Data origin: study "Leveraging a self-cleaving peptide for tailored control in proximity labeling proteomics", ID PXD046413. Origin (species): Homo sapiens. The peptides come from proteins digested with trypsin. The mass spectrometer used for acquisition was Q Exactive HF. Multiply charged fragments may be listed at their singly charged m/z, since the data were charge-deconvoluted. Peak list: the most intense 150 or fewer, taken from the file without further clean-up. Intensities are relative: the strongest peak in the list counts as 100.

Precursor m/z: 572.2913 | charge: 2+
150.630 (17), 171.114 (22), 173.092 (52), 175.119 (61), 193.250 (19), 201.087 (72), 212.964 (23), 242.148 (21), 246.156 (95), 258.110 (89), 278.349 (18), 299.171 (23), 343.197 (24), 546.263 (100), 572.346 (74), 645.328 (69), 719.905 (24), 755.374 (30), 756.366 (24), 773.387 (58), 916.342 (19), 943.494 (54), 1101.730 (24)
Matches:
  AEGLQVGQDAR: secure
Molecular formula: C46H78N16O18 | Calculated monoisotopic mass: 1142.5680 Da | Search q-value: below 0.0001 | Protein: Ataxin-2-like protein (ATXN2L, Q8WWM7) | Measured neutral mass: 1142.568 Da | Stretches of unproven order: A1-E2, G7-D9
Annotation:
  171.114 int. GL
  173.092 a2
  175.119 y1
  201.087 b2
  242.148 int. LQ
  246.156 y2
  258.110 b3
  299.171 int. GLQ
  546.263 y5
  645.328 y6
  755.374 y7-H2O
  756.366 y7-NH3
  773.387 y7
  943.494 y9